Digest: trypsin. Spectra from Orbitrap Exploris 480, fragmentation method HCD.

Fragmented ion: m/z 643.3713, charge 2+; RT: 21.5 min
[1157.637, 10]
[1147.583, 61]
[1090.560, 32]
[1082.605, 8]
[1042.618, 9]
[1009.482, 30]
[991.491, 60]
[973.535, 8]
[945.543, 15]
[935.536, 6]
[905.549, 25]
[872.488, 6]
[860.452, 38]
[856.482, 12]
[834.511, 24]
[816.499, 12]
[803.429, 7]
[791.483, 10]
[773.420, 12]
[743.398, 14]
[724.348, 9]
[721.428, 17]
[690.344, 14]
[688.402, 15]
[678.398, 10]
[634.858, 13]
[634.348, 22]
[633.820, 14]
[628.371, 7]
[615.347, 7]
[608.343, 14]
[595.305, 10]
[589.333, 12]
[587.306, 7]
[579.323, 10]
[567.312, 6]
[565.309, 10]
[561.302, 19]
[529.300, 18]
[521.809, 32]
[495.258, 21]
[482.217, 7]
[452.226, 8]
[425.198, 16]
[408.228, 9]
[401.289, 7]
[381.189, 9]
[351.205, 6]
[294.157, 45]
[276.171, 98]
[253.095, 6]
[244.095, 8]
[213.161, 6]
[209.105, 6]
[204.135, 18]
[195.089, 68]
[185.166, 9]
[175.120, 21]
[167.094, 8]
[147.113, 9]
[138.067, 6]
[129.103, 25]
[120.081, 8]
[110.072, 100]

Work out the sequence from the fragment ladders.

The precursor appears at m/z 643.3713 with charge 2+; its neutral mass is 1284.728 Da.

y series (read from the C-terminus; start 19.018, water plus a proton):
y1 147.113: +128.095 = K
y2 204.135: +57.022 = G
y3 351.205: +147.070 = F
y4 408.228: +57.023 = G
y5 495.258: +87.030 = S
y6 608.343: +113.085 = L/I
y7 721.428: +113.085 = L/I
y8 834.511: +113.083 = L/I
y9 905.549: +71.038 = A
y10 1042.618: +137.069 = H
y11 1157.637: +115.019 = D
From: last y ion; to: whole peptide (MH+); difference: 128.10 = K

The b series goes from the N-terminus, and its starting value is a proton (1.007):
b 381.189: +380.182 = a gap, not read here
b 452.226: +71.037 = A
b 565.309: +113.083 = L/I
b 678.398: +113.089 = L/I
b 791.483: +113.085 = L/I
b 935.536: +144.053 = a gap that fits G + S (order open)
b 1082.605: +147.069 = F
Subtracting water and the last b ion from MH+: 185.12 = a gap that fits G + K (order open)

The peptide matched here is KDHALLISGFGK; its mass is calculated as 1284.719 Da. The masses do not tell L from I, so that choice is not read from the ladders.

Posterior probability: 99%
Ion assignments: {"Imm-H": 110.072, "Imm-F": 120.081, "y1-H2O": 129.103, "y1": 147.113, "y2": 204.135, "y3": 351.205, "b3": 381.189, "y4": 408.228, "b4": 452.226, "y5": 495.258, "y10++": 521.809, "b5": 565.309, "y11++": 579.323, "y6": 608.343, "p-NH3++": 634.858, "b6": 678.398, "y7": 721.428, "b7": 791.483, "y8-H2O": 816.499, "y8": 834.511, "y9": 905.549, "b9": 935.536, "y10": 1042.618, "b10": 1082.605, "y11": 1157.637}
Likely co-fragmented peptide: HGVMGIEGIDTR, 2+, precursor 642.82. Ions: y1 175.120, b2 195.089, b3 294.157, b4 425.198, b5 482.217, y5 561.302, b6 595.305, y6 690.344, b7 724.348, y7 803.429, y8 860.452, y9 991.491, b10 1009.482, y10 1090.560, y11 1147.583